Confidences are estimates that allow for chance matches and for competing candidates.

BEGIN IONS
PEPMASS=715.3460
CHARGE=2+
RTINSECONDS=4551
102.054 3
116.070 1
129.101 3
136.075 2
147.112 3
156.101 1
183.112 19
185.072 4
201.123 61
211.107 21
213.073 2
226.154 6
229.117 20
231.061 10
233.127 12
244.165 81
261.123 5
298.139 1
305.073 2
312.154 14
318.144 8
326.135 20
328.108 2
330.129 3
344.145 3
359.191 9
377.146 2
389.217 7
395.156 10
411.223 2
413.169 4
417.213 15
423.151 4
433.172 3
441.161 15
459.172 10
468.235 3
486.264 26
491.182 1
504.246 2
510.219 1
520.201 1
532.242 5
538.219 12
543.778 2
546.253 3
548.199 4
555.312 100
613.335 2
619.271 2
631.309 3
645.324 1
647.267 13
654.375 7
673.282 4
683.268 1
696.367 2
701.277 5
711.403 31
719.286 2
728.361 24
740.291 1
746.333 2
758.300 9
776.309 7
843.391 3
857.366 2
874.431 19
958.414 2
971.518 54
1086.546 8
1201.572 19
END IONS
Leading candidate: EVDDPYGVPVDPK
Reliability: very high
Competing matches: none
Mods: none | Chemical formula: C64H96N14O23 | Calculated mass: 1428.6773 Da | Intensity explained: 80% | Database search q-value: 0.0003 | From protein: ShKT domain-containing protein (HPBE_LOCUS25670, A0A183GSK1) | Organism: Heligmosomoides polygyrus | Observed mass: 1428.677 Da | Stretches of unproven order: E1-V2, P5-Y6, P9-V10
Fragment matches: {"102.054": "a1", "129.101": "y1-H2O", "136.075": "imm Y", "147.112": "y1", "201.123": "a2", "211.107": "b2-H2O", "226.154": "y2-H2O", "229.117": "b2", "231.061": "int DD", "233.127": "int PY-CO", "244.165": "y2", "261.123": "int PY", "312.154": "int PVD", "318.144": "int PYG", "326.135": "b3-H2O", "330.129": "int VDD", "344.145": "b3", "359.191": "y3", "411.223": "int VPVD", "417.213": "int PYGV", "433.172": "int DPYG", "441.161": "b4-H2O", "459.172": "b4", "486.264": "y9++", "538.219": "b5-H2O", "543.778": "y10++", "555.312": "y5", "613.335": "int PYGVPV", "654.375": "y6", "701.277": "b6-H2O", "711.403": "y7", "719.286": "b6", "758.300": "b7-H2O", "776.309": "b7", "857.366": "b8-H2O", "971.518": "y9", "1086.546": "y10", "1201.572": "y11"}

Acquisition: Sampled organism(s): Heligmosomoides polygyrus bakeri. L4 larvae collected 6 days post infection, cultured in vitro by sex; excretory-secretory proteins trypsin digested; LC-MS/MS on LTQ Orbitrap Elite (HCD); Mascot search against NCBInr Nematoda. Cleaved with trypsin. Spectra were acquired on LTQ Orbitrap Elite.